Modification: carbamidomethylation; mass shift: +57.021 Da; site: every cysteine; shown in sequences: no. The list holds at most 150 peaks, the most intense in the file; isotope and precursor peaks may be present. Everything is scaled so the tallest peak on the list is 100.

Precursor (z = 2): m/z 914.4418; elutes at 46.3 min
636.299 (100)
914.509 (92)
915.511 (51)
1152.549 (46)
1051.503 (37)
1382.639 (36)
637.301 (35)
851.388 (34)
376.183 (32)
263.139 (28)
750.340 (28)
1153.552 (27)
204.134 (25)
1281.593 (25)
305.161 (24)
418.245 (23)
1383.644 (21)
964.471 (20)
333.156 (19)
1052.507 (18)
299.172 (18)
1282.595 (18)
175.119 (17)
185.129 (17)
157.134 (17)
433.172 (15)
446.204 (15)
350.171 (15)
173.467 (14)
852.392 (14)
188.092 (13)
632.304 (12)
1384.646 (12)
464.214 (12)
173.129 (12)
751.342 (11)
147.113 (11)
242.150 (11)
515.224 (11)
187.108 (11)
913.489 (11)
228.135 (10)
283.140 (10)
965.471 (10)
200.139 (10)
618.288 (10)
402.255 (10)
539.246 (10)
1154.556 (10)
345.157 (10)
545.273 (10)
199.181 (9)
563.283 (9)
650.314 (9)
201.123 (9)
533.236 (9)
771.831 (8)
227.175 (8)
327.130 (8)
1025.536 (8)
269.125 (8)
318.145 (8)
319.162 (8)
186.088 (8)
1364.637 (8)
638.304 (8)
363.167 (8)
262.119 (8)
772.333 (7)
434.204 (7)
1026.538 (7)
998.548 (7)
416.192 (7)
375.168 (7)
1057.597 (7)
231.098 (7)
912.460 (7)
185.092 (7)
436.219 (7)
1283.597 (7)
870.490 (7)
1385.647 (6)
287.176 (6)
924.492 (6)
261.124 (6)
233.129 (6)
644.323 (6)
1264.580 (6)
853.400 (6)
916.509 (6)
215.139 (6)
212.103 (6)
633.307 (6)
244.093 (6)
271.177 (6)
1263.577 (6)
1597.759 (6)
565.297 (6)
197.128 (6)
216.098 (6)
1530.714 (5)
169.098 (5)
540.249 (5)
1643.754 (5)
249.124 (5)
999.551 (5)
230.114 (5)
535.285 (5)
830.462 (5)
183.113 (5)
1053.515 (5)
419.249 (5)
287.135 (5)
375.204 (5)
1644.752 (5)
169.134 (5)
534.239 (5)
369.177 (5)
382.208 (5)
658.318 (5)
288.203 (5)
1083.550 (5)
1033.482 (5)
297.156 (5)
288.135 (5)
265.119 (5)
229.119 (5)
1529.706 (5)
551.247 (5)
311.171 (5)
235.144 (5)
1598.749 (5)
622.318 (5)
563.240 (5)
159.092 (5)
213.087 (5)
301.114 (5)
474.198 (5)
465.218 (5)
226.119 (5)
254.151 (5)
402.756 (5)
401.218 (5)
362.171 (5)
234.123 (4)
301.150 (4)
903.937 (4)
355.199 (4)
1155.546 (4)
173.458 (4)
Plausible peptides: no confident match
Measured neutral mass: 1826.869 Da

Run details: Sample details: organism: mouse gut microbiome with Escherichia coli spike-in; material: feces peptides spiked with E. coli peptides; treatment: 13C-labeled E. coli peptide spike-in; dose: 2 atom% 13C. The enzyme used for digestion was trypsin. The fragmentation method was HCD, and the measurements were made on Orbitrap Fusion.